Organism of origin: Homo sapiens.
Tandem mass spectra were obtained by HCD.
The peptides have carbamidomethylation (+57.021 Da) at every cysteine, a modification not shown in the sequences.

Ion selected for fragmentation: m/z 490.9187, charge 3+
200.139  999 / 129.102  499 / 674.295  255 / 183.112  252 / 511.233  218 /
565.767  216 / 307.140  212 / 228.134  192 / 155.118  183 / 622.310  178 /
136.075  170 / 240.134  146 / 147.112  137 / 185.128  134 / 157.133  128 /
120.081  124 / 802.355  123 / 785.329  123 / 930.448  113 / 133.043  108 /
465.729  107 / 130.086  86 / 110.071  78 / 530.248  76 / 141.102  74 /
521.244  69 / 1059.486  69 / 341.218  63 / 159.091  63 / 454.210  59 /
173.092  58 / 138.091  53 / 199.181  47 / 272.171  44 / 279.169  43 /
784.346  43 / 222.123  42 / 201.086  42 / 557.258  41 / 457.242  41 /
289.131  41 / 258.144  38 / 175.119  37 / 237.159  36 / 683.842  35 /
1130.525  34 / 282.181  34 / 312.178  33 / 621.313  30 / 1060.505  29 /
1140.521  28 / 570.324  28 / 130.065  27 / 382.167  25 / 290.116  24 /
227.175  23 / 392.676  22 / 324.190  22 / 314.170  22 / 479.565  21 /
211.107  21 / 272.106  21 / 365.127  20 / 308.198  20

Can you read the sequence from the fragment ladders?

The 3+ precursor ion, m/z 490.9187, has neutral mass 1469.734 Da.

y series from the C-terminal end, starting value H2O + H+ (19.018):
y1 147.112: +128.094 = K
y2 307.140: +160.028 = C(+57.02)
y3 454.210: +147.070 = F
y4 511.233: +57.023 = G
y5 674.295: +163.062 = Y
y6 802.355: +128.060 = Q
y7 930.448: +128.093 = K
y8 1059.486: +129.038 = E
y9 1130.525: +71.039 = A
Delta mass, final y ion to intact peptide (MH+): 340.22 = an unassigned stretch

b fragments, read from the N-terminus, starting with one proton (1.007):
b2 228.134: +227.127 = perhaps A + R, or L/I + N, or Q + V (order unknown)
b3 341.218: +113.084 = L/I

Result: <gap 227.127>LAEKQYGFCK, incomplete where a mass is shown. Read L as L or I.

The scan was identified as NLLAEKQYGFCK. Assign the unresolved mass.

227.127: NL, 227.127 by calculation
Whole peptide: calculated 1469.734 Da, measured 1469.734.

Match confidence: 99%
What each peak is:
ion	m/z
a_2	200.139
y_1-H2O	129.102
y_5	674.295
y_4	511.233
y_9++	565.767
y_2	307.140
b_2	228.134
y_10++	622.310
Y immonium	136.075
internal EK-H2O	240.134
y_1	147.112
internal LA	185.128
internal LA-CO	157.133
F immonium	120.081
y_6	802.355
y_6-NH3	785.329
y_7	930.448
C(cam) immonium	133.043
y_7++	465.729
y_1-NH3	130.086
y_8++	530.248
y_8-H2O++	521.244
y_8	1059.486
b_3	341.218
y_3	454.210
internal AE-CO	173.092
internal LL-CO	199.181
internal AE	201.086
y_9-NH3++	557.258
internal AEKQ	457.242
y_2-H2O	289.131
internal EK	258.144
y_9	1130.525
y_2-NH3	290.116
internal LL	227.175
b_3-NH3	324.190
internal LAE	314.170
b_2-NH3	211.107
internal GFC	365.127